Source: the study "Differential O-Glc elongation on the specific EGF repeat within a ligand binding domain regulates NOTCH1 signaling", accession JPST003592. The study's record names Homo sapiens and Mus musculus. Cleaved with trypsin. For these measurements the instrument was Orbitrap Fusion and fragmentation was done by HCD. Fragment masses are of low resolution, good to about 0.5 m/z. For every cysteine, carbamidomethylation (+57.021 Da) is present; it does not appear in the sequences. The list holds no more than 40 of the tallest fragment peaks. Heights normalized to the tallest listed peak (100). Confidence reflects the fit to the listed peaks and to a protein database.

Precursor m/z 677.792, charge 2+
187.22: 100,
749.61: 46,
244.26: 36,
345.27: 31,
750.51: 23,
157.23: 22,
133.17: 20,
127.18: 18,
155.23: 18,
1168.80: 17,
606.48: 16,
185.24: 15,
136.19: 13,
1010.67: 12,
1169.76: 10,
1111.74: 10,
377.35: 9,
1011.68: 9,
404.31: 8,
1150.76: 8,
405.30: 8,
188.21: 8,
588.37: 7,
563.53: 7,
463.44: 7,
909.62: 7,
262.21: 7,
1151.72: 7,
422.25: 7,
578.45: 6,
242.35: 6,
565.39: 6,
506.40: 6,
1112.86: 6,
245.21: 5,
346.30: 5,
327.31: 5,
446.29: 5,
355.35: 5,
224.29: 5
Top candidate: AICTCPSGYTGPA
Confidence in the match: 99%
PTMs: only the fixed ones | Matched intensity: 71% | Backbone bonds with an ion: 6 of 12 | Measured neutral mass: 1353.569 Da | Peptide ends: one end was not made by the enzyme
Peak assignments: {"y2": 187.22, "y8": 749.61, "y3": 244.26, "y4 or b3": 345.27, "y8 13C": 750.51, "a2": 157.23, "b11": 1168.80, "b5": 606.48, "b2": 185.24, "imm Y": 136.19, "y10 or b9": 1010.67, "b11 13C": 1169.76, "b10": 1111.74, "b11-H2O": 1150.76, "b5-H2O": 588.37, "y9": 909.62, "b11-H2O 13C": 1151.72, "a5": 578.45, "y6": 565.39, "b10 13C": 1112.86, "b4": 446.29}